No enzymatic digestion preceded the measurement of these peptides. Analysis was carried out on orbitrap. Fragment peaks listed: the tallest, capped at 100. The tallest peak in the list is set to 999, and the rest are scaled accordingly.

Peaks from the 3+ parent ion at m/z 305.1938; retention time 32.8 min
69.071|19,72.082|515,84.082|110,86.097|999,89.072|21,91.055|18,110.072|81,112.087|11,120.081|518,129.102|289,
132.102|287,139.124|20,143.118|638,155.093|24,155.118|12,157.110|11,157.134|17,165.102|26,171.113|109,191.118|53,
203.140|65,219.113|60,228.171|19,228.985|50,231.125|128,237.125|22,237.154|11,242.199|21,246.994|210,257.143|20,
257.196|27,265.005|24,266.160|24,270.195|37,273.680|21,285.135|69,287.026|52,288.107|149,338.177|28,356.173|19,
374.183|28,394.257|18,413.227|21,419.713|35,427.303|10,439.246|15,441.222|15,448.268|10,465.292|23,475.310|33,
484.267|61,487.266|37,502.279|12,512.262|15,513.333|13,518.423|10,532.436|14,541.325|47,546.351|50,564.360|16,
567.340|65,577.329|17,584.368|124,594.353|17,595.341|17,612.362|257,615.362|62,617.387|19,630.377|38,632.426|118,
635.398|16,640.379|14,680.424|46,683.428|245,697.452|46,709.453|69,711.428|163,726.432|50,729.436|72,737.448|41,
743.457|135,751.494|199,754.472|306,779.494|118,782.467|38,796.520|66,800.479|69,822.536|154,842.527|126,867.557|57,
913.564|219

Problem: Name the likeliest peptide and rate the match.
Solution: {"AVKKHFAL": "99%"}

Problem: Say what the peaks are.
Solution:
  86.097 imm. L/I
  143.118 a2
  120.081 imm. F
  72.082 imm. V
  754.472 a7
  132.102 y1
  913.564 precursor
  711.428 b6
  743.457 y6
  842.527 y7
  84.082 imm. K-NH3
  171.113 b2
  110.072 imm. H
  285.135 internal HF
  203.140 y2
  615.362 y5
  484.267 internal KHFA
  219.113 internal FA
  191.118 internal FA-CO
  546.351 b5-H2O
  726.432 y6-NH3
  541.325 internal KKHF
  782.467 b7
  487.266 y4
  257.196 internal KK
  266.160 internal KH
  413.227 internal KHF
  273.680 b5-H2O 2+
  356.173 internal HFA
  228.171 internal VK
  394.257 internal KKH
  564.360 b5
  427.303 b4

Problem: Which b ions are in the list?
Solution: b2, b4, b5, b6 and b7.

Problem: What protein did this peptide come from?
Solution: Alpha-mannosidase 2 (MAN2A1, Q16706), residues 317 to 324.

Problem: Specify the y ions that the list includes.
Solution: y1, y2, y4, y5, y6 and y7.

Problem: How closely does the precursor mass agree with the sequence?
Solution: The computed m/z is 305.1921; the error is therefore +5.5 ppm.